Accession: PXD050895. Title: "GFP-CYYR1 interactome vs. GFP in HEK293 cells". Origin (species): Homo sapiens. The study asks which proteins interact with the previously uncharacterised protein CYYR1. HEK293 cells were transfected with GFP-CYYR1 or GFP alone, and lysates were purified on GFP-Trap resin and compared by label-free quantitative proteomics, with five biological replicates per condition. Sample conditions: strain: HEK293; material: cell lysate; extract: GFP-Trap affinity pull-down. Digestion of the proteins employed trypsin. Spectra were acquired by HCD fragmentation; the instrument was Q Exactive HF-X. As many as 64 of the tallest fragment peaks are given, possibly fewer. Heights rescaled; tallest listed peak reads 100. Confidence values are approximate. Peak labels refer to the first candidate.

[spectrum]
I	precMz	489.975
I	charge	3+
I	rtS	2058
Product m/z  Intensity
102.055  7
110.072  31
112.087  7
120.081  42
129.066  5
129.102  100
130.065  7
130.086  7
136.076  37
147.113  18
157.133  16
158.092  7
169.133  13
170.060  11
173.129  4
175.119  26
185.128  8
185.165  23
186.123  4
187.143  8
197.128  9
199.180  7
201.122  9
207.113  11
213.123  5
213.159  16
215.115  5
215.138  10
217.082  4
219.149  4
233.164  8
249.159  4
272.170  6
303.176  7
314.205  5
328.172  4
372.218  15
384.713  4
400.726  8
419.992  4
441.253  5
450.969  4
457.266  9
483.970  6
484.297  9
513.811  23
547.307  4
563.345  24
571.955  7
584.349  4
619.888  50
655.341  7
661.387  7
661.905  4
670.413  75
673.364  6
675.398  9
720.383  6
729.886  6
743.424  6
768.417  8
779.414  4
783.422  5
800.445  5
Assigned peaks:
112.09	immonium R-NH3
158.09	y1-NH3
175.12	y1
213.12	b2-NH3
314.21	internal TLV
372.22	y7++
400.73	y8++
457.27	y9++
483.97	precursor-H2O+++
484.30	precursor-NH3+++
513.81	y10++
563.35	y11++
619.89	y12++
661.91	y13-NH3++
670.41	y13++
743.42	y7
783.42	y8-NH3
800.45	y8
Match: KTLVLIGAQGVGRR, 99%
PTMs: none
Chemical formula: C64H118N22O17
Explained intensity: 35%
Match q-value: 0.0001
Residues the ladder does not order: A8-R13